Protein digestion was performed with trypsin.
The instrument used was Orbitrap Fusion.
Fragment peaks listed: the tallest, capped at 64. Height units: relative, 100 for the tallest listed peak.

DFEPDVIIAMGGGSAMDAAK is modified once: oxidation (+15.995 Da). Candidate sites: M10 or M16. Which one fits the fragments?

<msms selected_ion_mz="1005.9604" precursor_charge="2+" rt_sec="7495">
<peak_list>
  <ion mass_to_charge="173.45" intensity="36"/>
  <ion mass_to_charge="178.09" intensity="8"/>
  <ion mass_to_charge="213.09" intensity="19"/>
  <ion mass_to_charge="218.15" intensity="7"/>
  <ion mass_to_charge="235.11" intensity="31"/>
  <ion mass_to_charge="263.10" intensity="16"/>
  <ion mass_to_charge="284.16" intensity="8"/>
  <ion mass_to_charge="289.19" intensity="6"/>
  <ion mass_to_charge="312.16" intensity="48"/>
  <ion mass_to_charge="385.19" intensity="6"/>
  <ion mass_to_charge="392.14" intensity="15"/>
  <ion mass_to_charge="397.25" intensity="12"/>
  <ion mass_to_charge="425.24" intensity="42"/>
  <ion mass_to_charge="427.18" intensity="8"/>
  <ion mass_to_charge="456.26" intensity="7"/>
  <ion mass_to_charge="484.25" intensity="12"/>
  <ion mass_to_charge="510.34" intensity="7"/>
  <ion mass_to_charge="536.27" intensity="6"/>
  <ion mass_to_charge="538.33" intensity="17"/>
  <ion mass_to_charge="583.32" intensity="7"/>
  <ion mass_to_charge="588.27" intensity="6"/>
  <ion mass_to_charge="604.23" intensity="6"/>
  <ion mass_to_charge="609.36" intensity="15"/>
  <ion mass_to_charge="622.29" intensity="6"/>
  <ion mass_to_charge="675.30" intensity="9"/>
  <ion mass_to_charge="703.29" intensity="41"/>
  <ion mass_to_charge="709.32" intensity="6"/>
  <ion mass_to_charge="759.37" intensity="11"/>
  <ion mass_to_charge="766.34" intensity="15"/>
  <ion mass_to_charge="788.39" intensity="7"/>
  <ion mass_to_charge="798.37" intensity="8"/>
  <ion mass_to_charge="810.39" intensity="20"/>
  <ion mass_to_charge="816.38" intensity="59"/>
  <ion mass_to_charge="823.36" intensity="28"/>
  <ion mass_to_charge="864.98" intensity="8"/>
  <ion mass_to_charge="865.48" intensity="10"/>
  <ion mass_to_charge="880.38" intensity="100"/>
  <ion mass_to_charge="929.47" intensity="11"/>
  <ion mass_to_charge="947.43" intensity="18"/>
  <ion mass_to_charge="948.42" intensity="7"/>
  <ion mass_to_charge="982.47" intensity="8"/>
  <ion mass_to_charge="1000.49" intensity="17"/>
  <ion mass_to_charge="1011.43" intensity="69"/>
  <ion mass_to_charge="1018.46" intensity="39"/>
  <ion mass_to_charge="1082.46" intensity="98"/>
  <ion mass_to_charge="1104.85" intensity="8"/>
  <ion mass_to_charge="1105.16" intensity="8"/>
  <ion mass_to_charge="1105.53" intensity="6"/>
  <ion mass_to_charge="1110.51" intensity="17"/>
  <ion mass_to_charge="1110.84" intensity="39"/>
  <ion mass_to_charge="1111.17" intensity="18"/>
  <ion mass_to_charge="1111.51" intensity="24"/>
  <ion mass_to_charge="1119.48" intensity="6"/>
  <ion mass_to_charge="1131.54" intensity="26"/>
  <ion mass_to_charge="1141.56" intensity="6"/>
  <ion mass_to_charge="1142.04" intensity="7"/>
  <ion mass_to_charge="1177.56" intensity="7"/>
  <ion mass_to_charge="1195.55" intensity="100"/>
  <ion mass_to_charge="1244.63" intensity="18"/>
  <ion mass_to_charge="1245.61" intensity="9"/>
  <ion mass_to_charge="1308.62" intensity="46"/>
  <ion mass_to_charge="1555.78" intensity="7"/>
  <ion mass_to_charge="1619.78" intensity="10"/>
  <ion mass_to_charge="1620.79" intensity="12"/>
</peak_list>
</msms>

The position is M16, as in DFEPDVIIAMGGGSAM(ox)DAAK. A fit to y(9) at 823.36, y(10) at 880.38 and b(10) at 1131.54 is obtained with M16 and not with M10.

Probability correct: 99%
Marked peaks: 213.09 -> int. PD, 218.15 -> y(2), 235.11 -> a(2), 263.10 -> b(2), 289.19 -> y(3), 312.16 -> int. PDV, 392.14 -> b(3), 425.24 -> int. PDVI, 538.33 -> int. PDVII, 604.23 -> b(5), 609.36 -> int. PDVIIA, 622.29 -> y(6), 675.30 -> a(6), 703.29 -> b(6), 709.32 -> y(7), 759.37 -> y(9)-64, 766.34 -> y(8), 798.37 -> b(7)-18, 810.39 -> y(17)(2+), 816.38 -> b(7), 823.36 -> y(9), 880.38 -> y(10), 929.47 -> b(8), 947.43 -> y(11)-64, 1000.49 -> b(9), 1011.43 -> y(11), 1018.46 -> y(12)-64, 1082.46 -> y(12), 1131.54 -> b(10), 1195.55 -> y(13), 1244.63 -> y(14)-64, 1308.62 -> y(14), 1555.78 -> y(17)-64, 1619.78 -> y(17), 1620.79 -> y(17) isotope